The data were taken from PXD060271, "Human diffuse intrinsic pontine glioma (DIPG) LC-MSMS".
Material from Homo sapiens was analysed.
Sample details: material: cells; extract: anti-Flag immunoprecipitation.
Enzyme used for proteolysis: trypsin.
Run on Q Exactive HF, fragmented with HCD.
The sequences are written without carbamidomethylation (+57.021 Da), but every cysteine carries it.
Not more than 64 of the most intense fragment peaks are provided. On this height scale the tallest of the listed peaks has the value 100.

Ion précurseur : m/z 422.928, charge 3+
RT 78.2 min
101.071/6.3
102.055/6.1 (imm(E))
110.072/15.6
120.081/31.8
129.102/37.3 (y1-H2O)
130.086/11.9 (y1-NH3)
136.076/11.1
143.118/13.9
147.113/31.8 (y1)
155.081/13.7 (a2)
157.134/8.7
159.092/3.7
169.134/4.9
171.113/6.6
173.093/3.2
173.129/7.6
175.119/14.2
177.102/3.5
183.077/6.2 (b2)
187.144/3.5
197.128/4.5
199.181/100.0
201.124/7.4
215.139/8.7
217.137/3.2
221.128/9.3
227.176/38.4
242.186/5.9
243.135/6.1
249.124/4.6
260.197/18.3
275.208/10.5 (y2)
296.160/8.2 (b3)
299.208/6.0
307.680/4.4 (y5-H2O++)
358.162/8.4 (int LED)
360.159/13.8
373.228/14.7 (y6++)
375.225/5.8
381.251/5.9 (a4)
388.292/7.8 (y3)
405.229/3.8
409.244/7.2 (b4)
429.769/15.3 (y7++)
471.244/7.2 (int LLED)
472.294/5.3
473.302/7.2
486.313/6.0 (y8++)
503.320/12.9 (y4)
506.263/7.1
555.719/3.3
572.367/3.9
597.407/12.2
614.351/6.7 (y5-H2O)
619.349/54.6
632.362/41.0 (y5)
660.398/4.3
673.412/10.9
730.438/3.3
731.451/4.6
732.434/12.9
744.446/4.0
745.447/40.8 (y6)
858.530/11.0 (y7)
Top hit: [Glu->pyro-Glu]-EALLLLEDIKK
Probability correct: 0.75
Other candidates: something unlisted, 0.25
Precursor neutral mass: 1265.762 Da